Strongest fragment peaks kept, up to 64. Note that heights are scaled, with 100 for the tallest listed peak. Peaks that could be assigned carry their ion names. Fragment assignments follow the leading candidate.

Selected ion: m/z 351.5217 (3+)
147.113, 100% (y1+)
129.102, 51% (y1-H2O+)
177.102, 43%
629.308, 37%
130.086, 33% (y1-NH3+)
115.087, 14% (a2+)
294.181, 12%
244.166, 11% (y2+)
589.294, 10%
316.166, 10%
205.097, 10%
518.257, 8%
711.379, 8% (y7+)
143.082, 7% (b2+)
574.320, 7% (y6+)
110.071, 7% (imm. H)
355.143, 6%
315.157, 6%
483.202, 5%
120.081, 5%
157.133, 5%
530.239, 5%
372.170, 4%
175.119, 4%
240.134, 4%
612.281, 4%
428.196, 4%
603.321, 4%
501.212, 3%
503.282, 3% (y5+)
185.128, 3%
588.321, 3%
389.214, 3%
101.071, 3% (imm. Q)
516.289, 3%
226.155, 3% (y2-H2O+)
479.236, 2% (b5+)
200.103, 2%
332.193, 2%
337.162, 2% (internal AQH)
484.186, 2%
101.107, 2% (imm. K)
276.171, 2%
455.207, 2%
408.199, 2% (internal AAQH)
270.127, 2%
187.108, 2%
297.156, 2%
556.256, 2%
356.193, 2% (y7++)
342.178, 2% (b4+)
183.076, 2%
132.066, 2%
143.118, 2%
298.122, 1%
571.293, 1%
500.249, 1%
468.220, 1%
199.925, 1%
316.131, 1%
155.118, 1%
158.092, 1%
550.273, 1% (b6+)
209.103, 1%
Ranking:
1. AAAQHAASTPK (99%)
Modified residues: none | Matched intensity: 52% | Bond coverage: 6 of 10 | Source protein: Talin-1 (TLN1, Q9Y490) | Residues: 933-943 | Taxon: Homo sapiens

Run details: Sample species: Homo sapiens. Conditions of this sample: clinical group: histologically normal; time: adult; material: monocytes; extract: basic reversed-phase peptide fractionation; method: basic reversed-phase fractionation, LTQ Orbitrap Velos; fraction: 04. The peptide ions were fragmented by HCD.